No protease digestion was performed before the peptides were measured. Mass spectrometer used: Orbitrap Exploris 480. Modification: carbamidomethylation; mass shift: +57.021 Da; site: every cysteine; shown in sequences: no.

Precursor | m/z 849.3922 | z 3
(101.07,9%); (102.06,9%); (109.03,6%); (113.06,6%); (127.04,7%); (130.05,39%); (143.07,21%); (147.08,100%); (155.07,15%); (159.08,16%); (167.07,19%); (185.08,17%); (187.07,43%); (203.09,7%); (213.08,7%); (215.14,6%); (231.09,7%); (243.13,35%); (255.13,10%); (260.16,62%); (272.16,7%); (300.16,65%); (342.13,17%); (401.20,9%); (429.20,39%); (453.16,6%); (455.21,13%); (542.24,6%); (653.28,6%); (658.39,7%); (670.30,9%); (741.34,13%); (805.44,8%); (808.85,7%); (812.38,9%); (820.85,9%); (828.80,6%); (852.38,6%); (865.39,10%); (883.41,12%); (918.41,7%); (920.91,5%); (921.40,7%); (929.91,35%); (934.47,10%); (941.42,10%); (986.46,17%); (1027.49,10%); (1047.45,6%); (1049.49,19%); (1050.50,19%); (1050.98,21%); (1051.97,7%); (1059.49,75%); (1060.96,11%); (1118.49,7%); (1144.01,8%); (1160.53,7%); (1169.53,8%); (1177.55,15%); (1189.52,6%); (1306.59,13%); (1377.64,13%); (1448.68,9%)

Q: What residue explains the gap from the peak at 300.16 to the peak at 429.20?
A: Observed difference: 129.04. Matching residue: glutamate (E). Residue mass: 129.04.

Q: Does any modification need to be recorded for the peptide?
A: Modified: yes (oxidation on M17).

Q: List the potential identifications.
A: DALEPEDLSQAAEQDEM[Oxidation]RLELQ - 99%

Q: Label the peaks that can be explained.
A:
y1	147.08
y18 2+	1059.49
b3	300.16
y2	260.16
b2	187.07
b4	429.20
y1-NH3	130.05
y2-NH3	243.13
y18-NH3 2+	1050.98
y18-H2O 2+	1050.50
y8	1049.49
a2	159.08
y9	1177.55
int. PEDL	455.21
y11	1377.64
y10	1306.59
b8	883.41
y7	934.47
y18-CH4SO 2+	1027.49
b8-H2O	865.39
Imm-E	102.06
a4	401.20
Imm-Q	101.07
int. PEDLSQ	670.30
y12	1448.68
b20 2+	1144.01
b11	1169.53
y9-NH3	1160.53
y5	658.39
a3	272.16
int. PEDLS	542.24